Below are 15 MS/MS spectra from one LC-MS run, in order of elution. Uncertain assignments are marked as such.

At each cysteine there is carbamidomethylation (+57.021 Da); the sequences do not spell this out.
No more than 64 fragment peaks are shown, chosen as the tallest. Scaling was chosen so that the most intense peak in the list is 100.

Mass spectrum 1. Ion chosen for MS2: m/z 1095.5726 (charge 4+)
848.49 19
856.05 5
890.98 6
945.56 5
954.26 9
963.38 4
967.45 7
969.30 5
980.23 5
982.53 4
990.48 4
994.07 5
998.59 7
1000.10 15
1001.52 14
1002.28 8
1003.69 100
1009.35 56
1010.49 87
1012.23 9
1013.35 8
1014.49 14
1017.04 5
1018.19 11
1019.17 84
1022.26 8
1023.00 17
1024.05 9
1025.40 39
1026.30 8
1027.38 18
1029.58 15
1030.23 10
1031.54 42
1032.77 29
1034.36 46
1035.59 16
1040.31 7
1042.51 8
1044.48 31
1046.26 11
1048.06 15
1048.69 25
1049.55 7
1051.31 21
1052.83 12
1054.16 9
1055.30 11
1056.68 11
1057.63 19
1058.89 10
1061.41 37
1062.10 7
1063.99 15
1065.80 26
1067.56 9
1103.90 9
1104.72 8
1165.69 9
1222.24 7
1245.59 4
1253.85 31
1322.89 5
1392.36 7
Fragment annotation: none
Top hit: unknown

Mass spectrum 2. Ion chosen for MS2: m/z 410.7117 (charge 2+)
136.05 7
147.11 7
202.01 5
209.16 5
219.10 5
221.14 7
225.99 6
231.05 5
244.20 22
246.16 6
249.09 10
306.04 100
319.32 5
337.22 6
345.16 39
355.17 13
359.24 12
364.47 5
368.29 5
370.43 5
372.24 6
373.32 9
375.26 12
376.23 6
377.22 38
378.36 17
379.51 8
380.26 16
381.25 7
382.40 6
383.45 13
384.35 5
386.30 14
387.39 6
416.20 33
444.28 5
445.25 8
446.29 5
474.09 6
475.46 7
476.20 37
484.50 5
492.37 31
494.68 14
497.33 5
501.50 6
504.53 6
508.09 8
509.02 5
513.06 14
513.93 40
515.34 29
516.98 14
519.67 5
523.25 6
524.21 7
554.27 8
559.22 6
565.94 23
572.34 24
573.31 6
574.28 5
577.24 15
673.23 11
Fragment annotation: y1+ +K at 147.11, y2+ +P at 244.20, y3+ +T at 345.16, y4+ +A at 416.20, y5+ +V at 515.34, y6+ +G at 572.34, b2+ +(fo)-GY at 249.09, b3+ +G at 306.04, b5+ +VA at 476.20, b6+ +T at 577.24, y5-H2O+ at 497.33, y6-H2O+ at 554.27, b2-H2O+ at 231.05, b6-H2O+ at 559.22, a2+ at 221.14, imm Y at 136.05, y6+ iso1 at 573.31
Top hit: (fo)-GYGVATPK
Probability: 90%
Also possible: none

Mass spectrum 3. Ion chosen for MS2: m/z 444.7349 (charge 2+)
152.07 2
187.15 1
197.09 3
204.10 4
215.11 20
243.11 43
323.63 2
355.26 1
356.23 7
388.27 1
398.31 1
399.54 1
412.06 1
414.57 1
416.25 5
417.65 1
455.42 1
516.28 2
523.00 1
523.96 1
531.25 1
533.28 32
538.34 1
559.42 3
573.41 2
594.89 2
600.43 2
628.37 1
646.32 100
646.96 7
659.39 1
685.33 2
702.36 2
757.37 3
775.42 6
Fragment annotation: y2+ +GK at 204.10, y5+ +VS(fo)D at 533.28, y6+ +I at 646.32, y7+ +E at 775.42, b2+ +LE at 243.11, b3+ +I at 356.23, y4-H2O+ at 416.25, y5-NH3+ at 516.28, y7-H2O+ at 757.37, a2+ at 215.11
Top hit: LEIVS(fo)DGK
Probability: 85%
Also possible: other (prob. 15%)

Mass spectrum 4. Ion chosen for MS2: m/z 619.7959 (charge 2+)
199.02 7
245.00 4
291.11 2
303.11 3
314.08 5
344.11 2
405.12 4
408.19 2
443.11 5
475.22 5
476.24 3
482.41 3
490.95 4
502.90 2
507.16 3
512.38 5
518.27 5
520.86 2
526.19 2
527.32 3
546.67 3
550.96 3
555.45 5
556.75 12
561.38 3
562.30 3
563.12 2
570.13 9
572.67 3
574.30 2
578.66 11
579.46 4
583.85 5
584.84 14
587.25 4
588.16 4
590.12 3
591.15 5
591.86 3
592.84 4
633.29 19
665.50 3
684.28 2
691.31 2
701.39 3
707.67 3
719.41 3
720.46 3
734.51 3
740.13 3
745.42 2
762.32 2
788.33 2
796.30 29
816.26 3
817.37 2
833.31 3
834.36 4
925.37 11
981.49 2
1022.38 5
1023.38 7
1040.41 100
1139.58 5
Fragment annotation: y3+ +SGK at 291.11, y4+ +N at 405.12, y5+ +L at 518.27, y6+ +S(fo) at 633.29, y7+ +Y at 796.30, y8+ +E at 925.37, y9+ +D at 1040.41, y10+ +V at 1139.58, y10++ at 570.13, b2+ +VV at 199.02, b3+ +D at 314.08, b4+ +E at 443.11, b7+ +YS(fo)L at 834.36, y9-H2O+ at 1022.38, y9-NH3+ at 1023.38, b7-H2O+ at 816.26
Top hit: VVDEYS(fo)LNSGK
Probability: 90%
Also possible: none

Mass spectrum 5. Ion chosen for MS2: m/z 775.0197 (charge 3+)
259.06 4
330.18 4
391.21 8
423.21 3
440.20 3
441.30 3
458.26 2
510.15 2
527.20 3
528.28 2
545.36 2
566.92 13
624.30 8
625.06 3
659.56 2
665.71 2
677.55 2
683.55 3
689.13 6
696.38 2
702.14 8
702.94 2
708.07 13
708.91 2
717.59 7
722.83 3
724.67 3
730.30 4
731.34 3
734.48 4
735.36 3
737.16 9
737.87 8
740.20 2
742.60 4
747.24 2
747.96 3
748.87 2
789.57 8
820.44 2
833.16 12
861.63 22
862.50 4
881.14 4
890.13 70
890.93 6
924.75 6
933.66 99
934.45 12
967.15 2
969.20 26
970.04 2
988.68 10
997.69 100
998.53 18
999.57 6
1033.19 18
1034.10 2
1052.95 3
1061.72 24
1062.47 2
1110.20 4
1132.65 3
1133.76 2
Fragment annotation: y3+ +FPK at 391.21, y7+ at 820.44, y10+ +GRV at 1132.65, y10++ at 566.92, y15++ at 789.57, y16++ +S at 833.16, y17++ +G at 861.63, y18++ +G at 890.13, y19++ +S at 933.66, y20++ +A at 969.20, y21++ +G at 997.69, y22++ +A at 1033.19, y23++ +G at 1061.72, y23+++ at 708.07, y24+++ +S at 737.16, b3+ +NSG at 259.06, b4+ +A at 330.18, b6+ +GA at 458.26, b7+ +S at 545.36, y21-H2O++ at 988.68, b6-H2O+ at 440.20, b7-H2O+ at 527.20, y10+ iso1 at 1133.76
Top hit: NSGAGASGGSGSGEN(deam)GRVVSQDFPK
Probability: 90%
Also possible: none

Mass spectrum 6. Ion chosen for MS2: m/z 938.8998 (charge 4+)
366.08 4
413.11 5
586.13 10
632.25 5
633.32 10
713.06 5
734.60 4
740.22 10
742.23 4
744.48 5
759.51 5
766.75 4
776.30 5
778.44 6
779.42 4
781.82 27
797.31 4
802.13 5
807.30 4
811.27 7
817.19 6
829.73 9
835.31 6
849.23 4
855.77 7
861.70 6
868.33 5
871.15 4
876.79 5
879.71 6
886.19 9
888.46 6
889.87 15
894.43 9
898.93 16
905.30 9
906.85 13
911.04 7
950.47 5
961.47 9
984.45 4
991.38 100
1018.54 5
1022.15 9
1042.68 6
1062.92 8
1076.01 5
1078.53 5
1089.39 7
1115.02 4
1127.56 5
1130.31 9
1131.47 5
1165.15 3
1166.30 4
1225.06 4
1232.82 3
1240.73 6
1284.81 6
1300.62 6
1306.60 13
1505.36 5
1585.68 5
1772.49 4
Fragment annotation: y14++ at 776.30, y17++ +SSS at 906.85, y23++ at 1225.06, b5+ at 632.25, b7+ +DF at 894.43, y7-H2O+ at 740.22, y19-NH3++ at 991.38, b17-H2O++ at 961.47, b28-H2O+++ or b28-NH3+++ at 1022.15
Top hit: LSFQRDFSGQHNSYSGQSSSYGEQNSDSHQSSGR at M+1
Probability: 55%
Also possible: other (prob. 45%)

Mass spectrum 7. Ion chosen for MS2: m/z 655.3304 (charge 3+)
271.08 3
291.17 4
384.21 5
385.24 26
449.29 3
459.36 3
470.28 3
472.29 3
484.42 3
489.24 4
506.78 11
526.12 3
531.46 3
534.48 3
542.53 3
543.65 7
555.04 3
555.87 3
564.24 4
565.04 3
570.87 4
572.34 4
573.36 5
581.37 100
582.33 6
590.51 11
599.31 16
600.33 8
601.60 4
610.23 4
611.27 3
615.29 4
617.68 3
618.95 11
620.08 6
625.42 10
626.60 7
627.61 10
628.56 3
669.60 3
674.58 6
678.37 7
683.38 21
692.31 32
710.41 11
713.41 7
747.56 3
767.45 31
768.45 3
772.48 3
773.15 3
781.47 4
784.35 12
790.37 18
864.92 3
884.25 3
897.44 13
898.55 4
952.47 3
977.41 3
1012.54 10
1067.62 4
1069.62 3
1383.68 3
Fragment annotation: y3+ +PLR at 385.24, y4+ +V at 484.42, y5+ +P at 581.37, y5++ at 291.17, y6+ +E at 710.41, y7+ +G at 767.45, y9+ +GQ at 952.47, y10+ +N(deam) at 1067.62, y10++ at 534.48, b7+ at 713.41, b8+ +A at 784.35, b9+ +L at 897.44, b9++ at 449.29, b10+ +N(deam) at 1012.54, b10++ at 506.78, b11+ +G at 1069.62, b12++ +Q at 599.31, b13++ +G at 627.61, b14+ +E at 1383.68, b14++ at 692.31, b16++ +PV at 790.37, b13-H2O++ at 618.95, b14-H2O++ at 683.38, b12-H2O++ or y11++ at 590.51, y5+ iso1 at 582.33, y7+ iso1 at 768.45, b9+ iso1 at 898.55
Top hit: SPADRDAALN(deam)GQGEPVPLR
Probability: 99%
Also possible: none

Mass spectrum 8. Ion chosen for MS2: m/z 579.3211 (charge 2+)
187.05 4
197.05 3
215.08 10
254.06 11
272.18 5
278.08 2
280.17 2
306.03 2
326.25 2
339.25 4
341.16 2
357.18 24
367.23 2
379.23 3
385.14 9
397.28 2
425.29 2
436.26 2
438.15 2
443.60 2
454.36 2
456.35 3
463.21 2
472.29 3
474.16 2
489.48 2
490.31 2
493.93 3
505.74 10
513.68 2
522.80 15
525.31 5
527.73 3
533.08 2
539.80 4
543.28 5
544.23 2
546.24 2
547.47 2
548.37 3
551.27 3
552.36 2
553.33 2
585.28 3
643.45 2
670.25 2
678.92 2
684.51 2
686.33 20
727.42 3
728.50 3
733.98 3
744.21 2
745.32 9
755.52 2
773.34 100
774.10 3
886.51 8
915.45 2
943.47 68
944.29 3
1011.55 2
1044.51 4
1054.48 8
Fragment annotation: y6+ at 686.33, y7+ +S at 773.34, y8+ +I at 886.51, y9+ +G at 943.47, y10+ +T at 1044.51, y10++ at 522.80, b2+ +LT at 215.08, b3+ +G at 272.18, b4+ +I at 385.14, b2-H2O+ at 197.05, b3-H2O+ at 254.06, b4-H2O+ at 367.23, b5-H2O+ at 454.36, a2+ at 187.05, a4+ or y3-H2O+ at 357.18, y9+ iso1 at 944.29
Top hit: LTGISDPVT(fo)VK
Probability: 80%
Also possible: other (prob. 20%)

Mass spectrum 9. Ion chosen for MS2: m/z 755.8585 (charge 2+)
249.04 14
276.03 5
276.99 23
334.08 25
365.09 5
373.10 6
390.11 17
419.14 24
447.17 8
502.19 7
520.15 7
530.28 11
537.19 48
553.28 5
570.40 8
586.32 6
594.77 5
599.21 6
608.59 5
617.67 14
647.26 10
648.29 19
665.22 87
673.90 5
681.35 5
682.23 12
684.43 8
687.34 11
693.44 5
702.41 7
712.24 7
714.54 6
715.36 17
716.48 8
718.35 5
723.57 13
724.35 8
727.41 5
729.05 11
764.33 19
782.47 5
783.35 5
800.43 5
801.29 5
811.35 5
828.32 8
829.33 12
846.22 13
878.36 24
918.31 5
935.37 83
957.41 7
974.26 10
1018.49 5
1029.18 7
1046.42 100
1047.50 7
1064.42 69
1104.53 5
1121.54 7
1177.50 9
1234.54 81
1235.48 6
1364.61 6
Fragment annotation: y2+ +EK at 276.03, y3+ +N at 390.11, y4+ +F at 537.19, y5+ +Q at 665.22, y6+ +V at 764.33, y7+ +N at 878.36, y8+ +G at 935.37, y9+ +T(fo) at 1064.42, y10+ +L at 1177.50, y11+ +G at 1234.54, y11++ at 617.67, y12++ +E at 682.23, b2+ +FE at 276.99, b3+ +G at 334.08, b4+ +L at 447.17, b8+ at 846.22, b9+ +Q at 974.26, b10+ +F at 1121.54, b11+ +N at 1235.48, b12+ +E at 1364.61, y3-NH3+ at 373.10, y4-NH3+ at 520.15, y5-H2O+ at 647.26, y5-NH3+ at 648.29, y8-NH3+ at 918.31, y9-H2O+ at 1046.42, b8-H2O+ at 828.32, b8-NH3+ at 829.33, b9-NH3+ at 957.41, b10-NH3+ at 1104.53, a2+ at 249.04, a4+ at 419.14
Top hit: FEGLT(fo)GNVQFNEK
Probability: 90%
Also possible: none

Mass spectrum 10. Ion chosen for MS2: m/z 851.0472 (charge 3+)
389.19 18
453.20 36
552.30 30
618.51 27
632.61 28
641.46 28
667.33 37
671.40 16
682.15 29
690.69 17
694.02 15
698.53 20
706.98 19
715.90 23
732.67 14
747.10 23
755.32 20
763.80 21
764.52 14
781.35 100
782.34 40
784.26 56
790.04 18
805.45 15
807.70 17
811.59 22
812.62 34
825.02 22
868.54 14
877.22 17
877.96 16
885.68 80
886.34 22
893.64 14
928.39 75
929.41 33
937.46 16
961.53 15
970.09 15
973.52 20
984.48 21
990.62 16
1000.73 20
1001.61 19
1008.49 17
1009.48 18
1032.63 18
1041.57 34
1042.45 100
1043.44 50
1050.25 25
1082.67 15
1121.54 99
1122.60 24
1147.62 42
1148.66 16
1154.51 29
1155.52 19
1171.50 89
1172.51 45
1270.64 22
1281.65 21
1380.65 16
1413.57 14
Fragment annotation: y3+ +S(fo)YR at 453.20, y4+ +V at 552.30, y5+ +D at 667.33, y6+ +N at 781.35, y7+ +F at 928.39, y8+ +N at 1042.45, y9+ +E at 1171.50, y10+ +V at 1270.64, y11++ +C at 715.90, b9+ at 937.46, b10+ +A at 1008.49, b11+ +I at 1121.54, b12+ +C at 1281.65, b12++ at 641.46, b13+ +V at 1380.65, b13++ at 690.69, b14++ +E at 755.32, b15++ +N at 812.62, b16++ +F at 885.68, b18++ +ND at 1000.73, b19++ +V at 1050.25, y9-NH3+ at 1154.51, y11-NH3+ at 1413.57, y11-H2O++ at 706.98, y6+ iso1 at 782.34, y7+ iso1 at 929.41, y8+ iso1 at 1043.44, b11+ iso1 at 1122.60, y9-NH3+ iso1 at 1155.52, y9+ iso1 at 1172.51
Top hit: AGQNGWHVSAICVENFNDVS(fo)YR
Probability: 85%
Also possible: other (prob. 15%)

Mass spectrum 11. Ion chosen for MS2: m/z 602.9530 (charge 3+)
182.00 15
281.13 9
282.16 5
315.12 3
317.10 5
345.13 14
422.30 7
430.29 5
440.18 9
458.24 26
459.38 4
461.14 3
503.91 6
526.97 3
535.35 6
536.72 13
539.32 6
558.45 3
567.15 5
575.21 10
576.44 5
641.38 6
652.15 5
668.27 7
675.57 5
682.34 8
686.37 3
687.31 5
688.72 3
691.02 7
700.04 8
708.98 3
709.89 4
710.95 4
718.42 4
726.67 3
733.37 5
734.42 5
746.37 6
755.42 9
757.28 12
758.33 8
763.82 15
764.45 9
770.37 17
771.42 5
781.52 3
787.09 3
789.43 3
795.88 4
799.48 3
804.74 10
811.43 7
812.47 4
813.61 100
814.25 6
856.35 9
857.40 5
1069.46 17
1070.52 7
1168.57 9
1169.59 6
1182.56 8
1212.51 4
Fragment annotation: y1+ +Y at 182.00, y2+ +V at 281.13, y5+ +SWQ at 682.34, y6+ +E at 811.43, b4+ at 345.13, b5+ +L at 458.24, b8+ +PTN at 770.37, b12+ at 1212.51, b14++ +WQ at 763.82, b15++ +V at 813.61, b5-H2O+ at 440.18, b5+ iso1 at 459.38, b8+ iso1 at 771.42, y6+ iso1 at 812.47
Top hit: STGVLPTNPEESWQVY
Probability: 99%
Also possible: none

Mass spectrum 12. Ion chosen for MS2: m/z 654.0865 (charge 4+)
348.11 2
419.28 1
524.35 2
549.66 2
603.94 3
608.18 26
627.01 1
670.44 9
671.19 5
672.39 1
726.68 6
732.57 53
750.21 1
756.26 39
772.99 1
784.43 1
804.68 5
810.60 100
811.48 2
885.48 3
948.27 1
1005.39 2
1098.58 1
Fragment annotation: y6+ at 784.43, y7+ +T at 885.48, y9+ +NV at 1098.58, y9++ at 549.66, y17+++ at 670.44, y18+++ +W at 732.57, y19+++ +A at 756.26, y20+++ +Y at 810.60, b3+ +ALY at 348.11
Top hit: ALYAWNN(-nh3)GHQTLYNVTLFHVIR
Probability: 15%
Also possible: ALYAWNNGHQ(-nh3)TLYNVTLFHVIR (prob. 15%); ALYAWN(-nh3)NGHQTLYNVTLFHVIR (prob. 5%); other (prob. 65%)
The doubt is over which residue is modified.

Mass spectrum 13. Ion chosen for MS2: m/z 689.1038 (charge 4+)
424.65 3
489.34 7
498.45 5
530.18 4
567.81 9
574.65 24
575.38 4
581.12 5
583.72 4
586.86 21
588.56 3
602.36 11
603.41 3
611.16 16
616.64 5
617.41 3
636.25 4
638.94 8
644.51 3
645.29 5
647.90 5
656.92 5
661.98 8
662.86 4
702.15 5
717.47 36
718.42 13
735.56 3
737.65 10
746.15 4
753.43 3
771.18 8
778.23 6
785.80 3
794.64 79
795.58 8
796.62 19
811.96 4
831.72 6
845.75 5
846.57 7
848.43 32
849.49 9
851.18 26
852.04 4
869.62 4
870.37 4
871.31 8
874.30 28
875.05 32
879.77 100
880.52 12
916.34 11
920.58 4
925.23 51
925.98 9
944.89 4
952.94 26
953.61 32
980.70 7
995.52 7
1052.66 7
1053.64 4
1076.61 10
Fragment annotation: y4+ at 489.34, y5+ +I at 602.36, y6+ +D at 717.47, y7+ +M at 848.43, y9+ +GF at 1052.66, y23+++ at 880.52, b14++ at 794.64, b15++ +L at 851.18, b15+++ at 567.81, b16++ +G at 879.77, b16+++ at 586.86, b17++ +F at 952.94, b13++ or y19+++ at 737.65, y5+ iso1 at 603.41, y6+ iso1 at 718.42, y7+ iso1 at 849.49, y9+ iso1 at 1053.64
Top hit: LEKN(deam)GIGYHYILANLGFMDIDLNK at M+1
Probability: 90%
Also possible: none

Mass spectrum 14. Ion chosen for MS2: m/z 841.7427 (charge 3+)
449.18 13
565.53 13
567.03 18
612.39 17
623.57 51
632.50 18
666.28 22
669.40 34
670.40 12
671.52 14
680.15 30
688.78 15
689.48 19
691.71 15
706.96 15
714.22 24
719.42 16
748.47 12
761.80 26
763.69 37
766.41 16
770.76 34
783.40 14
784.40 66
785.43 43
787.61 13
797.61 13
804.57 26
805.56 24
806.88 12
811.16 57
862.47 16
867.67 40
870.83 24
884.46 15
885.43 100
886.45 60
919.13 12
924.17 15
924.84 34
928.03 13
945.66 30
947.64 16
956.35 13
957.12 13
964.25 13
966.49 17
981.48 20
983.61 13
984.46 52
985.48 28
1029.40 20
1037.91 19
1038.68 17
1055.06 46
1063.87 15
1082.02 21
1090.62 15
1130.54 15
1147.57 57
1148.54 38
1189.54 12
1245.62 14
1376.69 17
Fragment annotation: y5+ at 449.18, y6+ +Y at 612.39, y7+ +G at 669.40, y8+ +N(deam) at 784.40, y9+ +T at 885.43, y10+ +V at 984.46, y11+ +Y at 1147.57, b7+ at 719.42, b9+ +II at 945.66, b12++ +CGT at 632.50, b13+ +L at 1376.69, b14++ +Y at 770.76, b16++ +VT at 870.83, b17++ +N(deam) at 928.03, y8-H2O+ at 766.41, y10-H2O+ at 966.49, y11-NH3+ at 1130.54, b12-H2O+ at 1245.62, b12-H2O++ at 623.57, b15-H2O++ at 811.16, b17-H2O++ at 919.13, b18-H2O++ at 947.64, y7+ iso1 at 670.40, y8+ iso1 at 785.43, y9+ iso1 at 886.45, y10+ iso1 at 985.48, y11+ iso1 at 1148.54
Top hit: RSAGEAFIICGTLYVTN(deam)GYSGGTK
Probability: 85%
Also possible: other (prob. 15%)

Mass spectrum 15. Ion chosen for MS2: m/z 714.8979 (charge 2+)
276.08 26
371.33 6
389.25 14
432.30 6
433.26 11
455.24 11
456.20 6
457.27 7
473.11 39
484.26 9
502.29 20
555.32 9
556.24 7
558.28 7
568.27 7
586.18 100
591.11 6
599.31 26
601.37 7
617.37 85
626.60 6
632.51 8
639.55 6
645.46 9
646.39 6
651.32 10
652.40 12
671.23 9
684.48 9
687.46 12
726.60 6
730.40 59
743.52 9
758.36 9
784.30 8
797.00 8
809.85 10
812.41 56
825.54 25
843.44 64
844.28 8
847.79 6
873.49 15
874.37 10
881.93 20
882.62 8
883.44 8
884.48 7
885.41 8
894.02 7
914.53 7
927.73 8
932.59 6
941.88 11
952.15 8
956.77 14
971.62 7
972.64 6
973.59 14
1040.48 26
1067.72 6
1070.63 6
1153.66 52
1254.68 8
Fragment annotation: y2+ +TR at 276.08, y3+ +L at 389.25, y4+ +I at 502.29, y5+ +D at 617.37, y6+ +I at 730.40, y7+ +L at 843.44, b4+ at 473.11, b5+ +I at 586.18, b7+ +LI at 812.41, b9+ +DI at 1040.48, b10+ +L at 1153.66, b11+ +T at 1254.68, y3-H2O+ at 371.33, y4-H2O+ at 484.26, y5-H2O+ at 599.31, y7-H2O+ at 825.54, y9-H2O+ at 1067.72, b4-H2O+ at 455.24, b5-H2O+ at 568.27, a5+ at 558.28, a7+ at 784.30, y7+ iso1 at 844.28
Top hit: (fo)-LSDEILIDILTR
Probability: 85%
Also possible: other (prob. 15%)

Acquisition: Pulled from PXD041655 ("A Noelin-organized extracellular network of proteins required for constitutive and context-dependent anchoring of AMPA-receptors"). Species in the dataset: Mus musculus and Rattus norvegicus. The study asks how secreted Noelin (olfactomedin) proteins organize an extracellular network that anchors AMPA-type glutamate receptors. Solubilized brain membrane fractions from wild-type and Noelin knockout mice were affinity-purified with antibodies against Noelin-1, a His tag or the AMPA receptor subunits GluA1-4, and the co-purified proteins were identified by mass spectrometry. Sample conditions: method: Orbitrap Elite, nanoLC-MS/MS, CID top-10, positive; genotype: wild type; treatment: affinity purification with anti-His-tag antibody. Digestion of the proteins employed trypsin. Fragmentation type: CID. Fragment m/z values are accurate only to about 0.5.